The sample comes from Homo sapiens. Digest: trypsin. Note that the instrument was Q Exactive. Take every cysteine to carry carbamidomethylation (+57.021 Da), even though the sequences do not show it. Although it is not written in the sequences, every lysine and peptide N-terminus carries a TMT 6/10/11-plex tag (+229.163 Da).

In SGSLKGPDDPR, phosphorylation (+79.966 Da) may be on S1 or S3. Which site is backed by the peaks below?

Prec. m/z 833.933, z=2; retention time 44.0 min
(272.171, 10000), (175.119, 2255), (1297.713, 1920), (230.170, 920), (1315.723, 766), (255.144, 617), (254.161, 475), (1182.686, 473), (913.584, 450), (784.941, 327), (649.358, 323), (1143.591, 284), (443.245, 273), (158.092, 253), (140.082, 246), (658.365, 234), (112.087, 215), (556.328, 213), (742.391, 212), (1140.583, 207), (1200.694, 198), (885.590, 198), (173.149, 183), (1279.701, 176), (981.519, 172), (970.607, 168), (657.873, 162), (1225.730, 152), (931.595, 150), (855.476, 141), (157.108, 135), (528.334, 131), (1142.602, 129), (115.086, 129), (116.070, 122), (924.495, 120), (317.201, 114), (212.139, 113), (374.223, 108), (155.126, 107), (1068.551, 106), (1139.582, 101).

The modification is located at S3, i.e. SGS[+79.9663]LKGPDDPR. The ion evidence from b(1) at 317.201 and b(2) at 374.223 matches a modified S3 and not a modification on S1.

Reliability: 99%
Identified fragments: 112.087 [immonium R-NH3]; 157.108 [y(1)-H2O]; 158.092 [y(1)-NH3]; 175.119 [y(1)]; 230.170 [intact tag]; 254.161 [y(2)-H2O]; 255.144 [y(2)-NH3]; 272.171 [y(2)]; 317.201 [b(1)]; 374.223 [b(2)]; 443.245 [b(3)-H3PO4]; 556.328 [b(4)-H3PO4]; 649.358 [b(9)-H3PO4^2]; 784.941 [p-H3PO4^2]; 913.584 [b(5)-H3PO4]; 970.607 [b(6)-H3PO4]; 1182.686 [b(8)-H3PO4]; 1297.713 [b(9)-H3PO4]